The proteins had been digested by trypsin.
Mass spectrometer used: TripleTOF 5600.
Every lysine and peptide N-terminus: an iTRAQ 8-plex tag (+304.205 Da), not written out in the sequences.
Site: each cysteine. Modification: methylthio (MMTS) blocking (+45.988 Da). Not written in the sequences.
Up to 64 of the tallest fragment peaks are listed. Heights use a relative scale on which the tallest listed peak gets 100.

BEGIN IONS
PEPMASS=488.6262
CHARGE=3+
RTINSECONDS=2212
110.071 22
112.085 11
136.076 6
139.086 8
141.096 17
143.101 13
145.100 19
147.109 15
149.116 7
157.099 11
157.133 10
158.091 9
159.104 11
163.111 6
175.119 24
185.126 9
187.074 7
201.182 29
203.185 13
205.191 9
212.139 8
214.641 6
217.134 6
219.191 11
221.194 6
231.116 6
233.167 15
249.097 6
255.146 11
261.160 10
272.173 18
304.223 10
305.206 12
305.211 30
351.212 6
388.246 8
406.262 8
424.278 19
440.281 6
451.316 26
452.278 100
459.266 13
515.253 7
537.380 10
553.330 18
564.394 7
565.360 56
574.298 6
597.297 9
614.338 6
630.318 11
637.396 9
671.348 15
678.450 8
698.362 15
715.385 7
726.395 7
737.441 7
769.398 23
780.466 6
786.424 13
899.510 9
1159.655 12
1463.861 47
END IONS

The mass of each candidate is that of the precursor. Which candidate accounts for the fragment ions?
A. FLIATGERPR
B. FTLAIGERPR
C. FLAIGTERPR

Candidate A. Looking at matched b and y ions, we get 10 for A, 7 for B and 7 for C.

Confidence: very high
Labelled peaks: y1 175.12 | y2 272.17 | y3++ 214.64 | y5 614.34 | y6 715.39 | y7 786.42 | y8 899.51 | b1 452.28 | b2 565.36 | b3 678.45 | y1-NH3 158.09 | y2-NH3 255.15 | y6-NH3 698.36 | y7-NH3 769.40 | prec 1463.86 | whole tag 305.21